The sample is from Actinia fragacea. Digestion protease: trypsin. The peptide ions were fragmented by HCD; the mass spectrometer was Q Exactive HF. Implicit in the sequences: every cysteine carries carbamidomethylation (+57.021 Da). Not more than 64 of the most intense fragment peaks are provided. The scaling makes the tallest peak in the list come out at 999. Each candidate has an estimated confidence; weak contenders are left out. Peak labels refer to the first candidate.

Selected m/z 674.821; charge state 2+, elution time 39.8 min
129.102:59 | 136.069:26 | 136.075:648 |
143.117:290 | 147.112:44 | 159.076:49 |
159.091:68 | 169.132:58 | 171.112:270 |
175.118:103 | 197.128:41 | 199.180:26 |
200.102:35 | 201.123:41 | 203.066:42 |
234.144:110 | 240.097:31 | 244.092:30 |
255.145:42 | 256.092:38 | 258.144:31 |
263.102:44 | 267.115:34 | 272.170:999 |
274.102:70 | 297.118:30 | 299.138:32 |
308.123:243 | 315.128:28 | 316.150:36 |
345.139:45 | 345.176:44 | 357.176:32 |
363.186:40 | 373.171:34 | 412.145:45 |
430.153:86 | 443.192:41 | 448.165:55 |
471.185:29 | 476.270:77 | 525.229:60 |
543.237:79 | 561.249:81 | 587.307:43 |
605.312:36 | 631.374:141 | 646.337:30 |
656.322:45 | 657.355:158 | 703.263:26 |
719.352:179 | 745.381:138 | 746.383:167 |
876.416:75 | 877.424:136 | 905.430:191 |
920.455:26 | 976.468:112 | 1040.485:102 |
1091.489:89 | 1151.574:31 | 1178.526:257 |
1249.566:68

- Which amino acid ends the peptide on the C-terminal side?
  K, that is, lysine.

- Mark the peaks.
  {"147.112": "y1", "234.144": "y2", "363.186": "y3", "476.270": "y4", "605.312": "y5", "719.352": "y6", "905.430": "y7", "976.468": "y8", "1091.489": "y9", "1178.526": "y10", "1249.566": "y11", "171.112": "b2", "258.144": "b3", "373.171": "b4", "129.102": "y1-H2O", "345.176": "y3-H2O", "587.307": "y5-H2O", "143.117": "a2", "256.092": "internal-ASD-H2O", "274.102": "internal-ASD", "345.139": "internal-ASDA", "357.176": "internal-NEL", "159.091": "immonium W"}

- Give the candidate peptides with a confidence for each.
  - VASDAWNELESK (99%)